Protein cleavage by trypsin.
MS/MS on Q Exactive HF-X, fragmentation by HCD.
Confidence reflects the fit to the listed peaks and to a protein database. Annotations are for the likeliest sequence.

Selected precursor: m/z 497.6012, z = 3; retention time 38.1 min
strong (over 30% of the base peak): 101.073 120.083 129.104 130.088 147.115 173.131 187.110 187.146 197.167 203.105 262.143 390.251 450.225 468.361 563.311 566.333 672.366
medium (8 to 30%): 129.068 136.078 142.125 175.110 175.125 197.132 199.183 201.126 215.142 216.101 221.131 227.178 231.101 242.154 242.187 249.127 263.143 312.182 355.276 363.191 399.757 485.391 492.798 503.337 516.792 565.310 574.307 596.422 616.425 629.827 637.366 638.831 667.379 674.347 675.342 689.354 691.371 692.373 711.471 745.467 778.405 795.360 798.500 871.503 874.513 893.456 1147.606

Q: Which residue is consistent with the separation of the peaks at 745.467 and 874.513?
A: That is a gap of 129.046, so it matches glutamate (E) (residue mass 129.043).

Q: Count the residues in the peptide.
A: Residues: 13.

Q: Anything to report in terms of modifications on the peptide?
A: No.

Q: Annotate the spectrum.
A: y3+ at 390.251, y4+ at 503.337, y5+ at 616.425, y6+ at 745.467, y7+ at 874.513, y9++ at 516.792, y10+ at 1147.606, y10++ at 574.307, y11++ at 638.831, y12++ at 689.354, b2+ at 215.142, y10-H2O++ at 565.310, y11-H2O++ at 629.827, b2-H2O+ at 197.132, a2+ at 187.146

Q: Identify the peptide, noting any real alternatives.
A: LTEDGTEELISKR (almost certain)
Likely also present: KLLLQNSQLSTDK [z=3] - y1+ at 147.115, b2+ at 242.187, y2+ at 262.143, b3+ at 355.276, y3+ at 363.191, y4+ at 450.225, b4+ at 468.361, y5+ at 563.311, b5+ at 596.422, y6+ at 691.371, y7+ at 778.405